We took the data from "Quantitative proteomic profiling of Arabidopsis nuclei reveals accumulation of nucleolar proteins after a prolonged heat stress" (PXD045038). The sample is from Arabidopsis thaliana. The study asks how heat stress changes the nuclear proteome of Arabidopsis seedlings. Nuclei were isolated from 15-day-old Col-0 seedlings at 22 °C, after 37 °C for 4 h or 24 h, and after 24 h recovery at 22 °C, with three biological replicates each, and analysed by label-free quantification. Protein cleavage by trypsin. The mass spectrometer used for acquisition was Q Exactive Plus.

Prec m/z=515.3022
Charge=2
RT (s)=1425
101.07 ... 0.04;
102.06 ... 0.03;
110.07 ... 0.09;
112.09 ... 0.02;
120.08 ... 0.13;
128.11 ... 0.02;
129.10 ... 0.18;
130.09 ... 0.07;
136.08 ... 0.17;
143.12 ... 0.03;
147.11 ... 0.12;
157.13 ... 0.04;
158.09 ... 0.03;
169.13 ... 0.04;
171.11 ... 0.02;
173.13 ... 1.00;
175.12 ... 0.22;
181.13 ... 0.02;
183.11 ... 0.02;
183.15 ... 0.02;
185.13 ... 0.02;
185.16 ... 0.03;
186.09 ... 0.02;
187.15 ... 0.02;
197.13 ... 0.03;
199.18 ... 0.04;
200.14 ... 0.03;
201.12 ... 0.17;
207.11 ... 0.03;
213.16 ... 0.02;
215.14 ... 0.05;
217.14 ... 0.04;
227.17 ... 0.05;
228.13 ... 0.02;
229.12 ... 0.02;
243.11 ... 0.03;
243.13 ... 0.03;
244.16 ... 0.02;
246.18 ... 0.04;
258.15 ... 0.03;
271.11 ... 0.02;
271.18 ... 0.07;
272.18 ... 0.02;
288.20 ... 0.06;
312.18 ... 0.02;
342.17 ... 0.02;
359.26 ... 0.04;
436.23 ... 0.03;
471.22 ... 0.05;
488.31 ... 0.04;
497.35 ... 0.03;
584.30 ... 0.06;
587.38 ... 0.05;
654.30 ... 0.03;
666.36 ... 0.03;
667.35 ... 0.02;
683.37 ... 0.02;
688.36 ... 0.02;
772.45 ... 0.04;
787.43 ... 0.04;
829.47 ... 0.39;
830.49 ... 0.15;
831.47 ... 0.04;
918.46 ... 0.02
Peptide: SLGGQVEIVK 0.99
Calculated monoisotopic mass: 1028.5866 Da; Precursor error: +3.1 ppm; Explained intensity: 60%; Precursor neutral mass: 1028.590 Da; Order not fixed by the main ion series: S1-L2, G4-Q5
Peak assignments: 101.07: immonium Q, 102.06: immonium E, 129.10: y1-H2O, 130.09: y1-NH3, 143.12: LG-CO internal, 147.11: y1, 158.09: GQ-CO internal, 171.11: LG internal, 173.13: a2, 183.11: b2-H2O, 185.16: IV-CO internal, 186.09: GQ internal, 200.14: QV-CO internal, 201.12: b2, 213.16: IV internal, 215.14: EI-CO internal, 228.13: QV internal, 229.12: VE internal, 243.11: GGQ internal, 243.13: EI internal, 246.18: y2, 258.15: b3, 359.26: y3, 488.31: y4, 587.38: y5, 654.30: b7-NH3, 772.45: y7, 829.47: y8